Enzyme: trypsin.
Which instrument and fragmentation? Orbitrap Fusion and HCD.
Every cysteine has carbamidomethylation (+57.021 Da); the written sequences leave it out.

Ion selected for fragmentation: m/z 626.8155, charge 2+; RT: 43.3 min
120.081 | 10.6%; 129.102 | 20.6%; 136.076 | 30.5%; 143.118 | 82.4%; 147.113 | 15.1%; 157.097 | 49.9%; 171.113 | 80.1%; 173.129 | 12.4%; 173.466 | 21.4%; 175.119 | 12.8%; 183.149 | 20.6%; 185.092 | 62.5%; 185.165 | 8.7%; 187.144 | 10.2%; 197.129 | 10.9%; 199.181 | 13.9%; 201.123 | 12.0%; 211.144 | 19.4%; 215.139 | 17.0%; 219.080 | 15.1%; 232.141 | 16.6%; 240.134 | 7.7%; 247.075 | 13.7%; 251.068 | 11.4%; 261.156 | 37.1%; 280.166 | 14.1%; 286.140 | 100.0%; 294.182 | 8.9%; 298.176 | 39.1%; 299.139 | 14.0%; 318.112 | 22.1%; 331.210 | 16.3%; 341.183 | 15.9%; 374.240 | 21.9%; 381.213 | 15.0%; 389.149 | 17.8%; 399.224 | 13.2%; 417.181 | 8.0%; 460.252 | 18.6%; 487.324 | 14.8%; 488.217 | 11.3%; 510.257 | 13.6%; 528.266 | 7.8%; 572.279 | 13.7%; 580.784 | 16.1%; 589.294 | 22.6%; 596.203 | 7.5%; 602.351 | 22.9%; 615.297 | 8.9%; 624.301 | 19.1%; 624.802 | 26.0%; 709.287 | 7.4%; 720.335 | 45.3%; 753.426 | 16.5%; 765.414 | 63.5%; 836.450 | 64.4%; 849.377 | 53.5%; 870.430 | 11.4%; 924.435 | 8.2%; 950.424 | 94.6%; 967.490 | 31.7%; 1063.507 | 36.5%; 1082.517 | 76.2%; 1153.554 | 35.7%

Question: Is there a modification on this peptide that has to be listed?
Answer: Nope.

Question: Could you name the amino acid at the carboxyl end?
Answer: That is lysine (K).

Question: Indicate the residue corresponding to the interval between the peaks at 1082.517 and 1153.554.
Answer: gap=71.037; residue=alanine (A); residue mass=71.037

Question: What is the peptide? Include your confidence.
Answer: VADMAYDIINK (very strong)

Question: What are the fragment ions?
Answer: 129.10 [y1-H2O]; 136.08 [immonium Y]; 143.12 [a2]; 147.11 [y1]; 171.11 [b2]; 219.08 [int(DM-CO)]; 247.08 [int(DM)]; 261.16 [y2]; 286.14 [b3]; 318.11 [int(ADM)]; 374.24 [y3]; 389.15 [int(ADMA)]; 417.18 [b4]; 487.32 [y4]; 488.22 [b5]; 602.35 [y5]; 765.41 [y6]; 836.45 [y7]; 967.49 [y8]; 1082.52 [y9]; 1153.55 [y10]

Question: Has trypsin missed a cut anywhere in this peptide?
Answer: It has none.